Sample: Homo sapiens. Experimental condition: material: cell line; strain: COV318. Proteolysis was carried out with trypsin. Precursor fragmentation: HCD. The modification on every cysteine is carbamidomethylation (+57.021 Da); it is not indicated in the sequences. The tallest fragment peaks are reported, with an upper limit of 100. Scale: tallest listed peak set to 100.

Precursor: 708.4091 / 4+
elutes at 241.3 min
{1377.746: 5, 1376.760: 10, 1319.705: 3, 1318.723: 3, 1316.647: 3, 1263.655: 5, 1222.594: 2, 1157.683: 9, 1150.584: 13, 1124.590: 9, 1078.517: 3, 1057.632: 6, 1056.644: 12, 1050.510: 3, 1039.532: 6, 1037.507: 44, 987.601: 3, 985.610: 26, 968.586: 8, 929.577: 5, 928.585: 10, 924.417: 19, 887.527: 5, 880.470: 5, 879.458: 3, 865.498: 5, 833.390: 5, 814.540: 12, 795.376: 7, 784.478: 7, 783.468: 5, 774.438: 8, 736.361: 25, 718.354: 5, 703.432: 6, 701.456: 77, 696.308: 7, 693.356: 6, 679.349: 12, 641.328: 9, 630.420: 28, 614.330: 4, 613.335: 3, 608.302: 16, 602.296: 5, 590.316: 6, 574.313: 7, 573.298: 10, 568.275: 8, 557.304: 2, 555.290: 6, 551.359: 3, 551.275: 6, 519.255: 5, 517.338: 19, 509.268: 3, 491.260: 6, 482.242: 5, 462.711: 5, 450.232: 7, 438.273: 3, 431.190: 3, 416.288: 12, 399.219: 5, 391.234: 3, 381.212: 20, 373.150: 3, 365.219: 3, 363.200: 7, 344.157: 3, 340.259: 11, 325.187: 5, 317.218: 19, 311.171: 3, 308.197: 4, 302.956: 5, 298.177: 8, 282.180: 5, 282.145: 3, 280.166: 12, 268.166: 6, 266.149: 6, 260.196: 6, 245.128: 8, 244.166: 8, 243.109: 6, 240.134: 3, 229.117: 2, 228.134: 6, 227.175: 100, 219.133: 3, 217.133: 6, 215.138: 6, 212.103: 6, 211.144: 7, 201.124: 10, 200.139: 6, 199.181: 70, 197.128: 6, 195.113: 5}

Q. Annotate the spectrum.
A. 260.196 y2 +LK; 317.218 y3 +G; 416.288 y4 +V; 517.338 y5 +T; 630.420 y6 +L; 701.456 y7 +A; 814.540 y8 +I; 928.585 y9 +N; 985.610 y10 +G; 1056.644 y11 +A; 1157.683 y12 +T; 784.478 y16 2+; 227.175 b2 +LL; 340.259 b3 +L; 1376.760 b12; 968.586 y10-NH3; 199.181 a2; 197.128 internal-LT-H2O; 200.139 internal-NI-CO; 201.124 internal-SL; 211.144 internal-LP; 215.138 internal-LT; 217.133 internal-PF-CO; 228.134 internal-NI; 229.117 internal-VE; 243.109 internal-AGN; 245.128 internal-PF; 280.166 internal-IPS-H2O; 298.177 internal-IPS; 344.157 internal-TAGN; 431.190 internal-PFAD; 696.308 internal-PFADQH

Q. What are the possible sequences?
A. {"LLLPFADQHVEIPSLTAGNIALTVGLK": "99%"}

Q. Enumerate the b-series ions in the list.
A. b2, b3 and b12.

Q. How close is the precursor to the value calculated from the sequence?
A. By calculation the m/z is 708.4074, which means an error of +2.4 ppm.

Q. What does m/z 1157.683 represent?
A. The identity of the m/z 1157.683 peak is y12: the last 12 residues (TAGNIALTVGLK), charge 1+.

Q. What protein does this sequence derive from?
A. Ribosome-releasing factor 2, mitochondrial (GFM2, Q969S9), residues 413 to 439.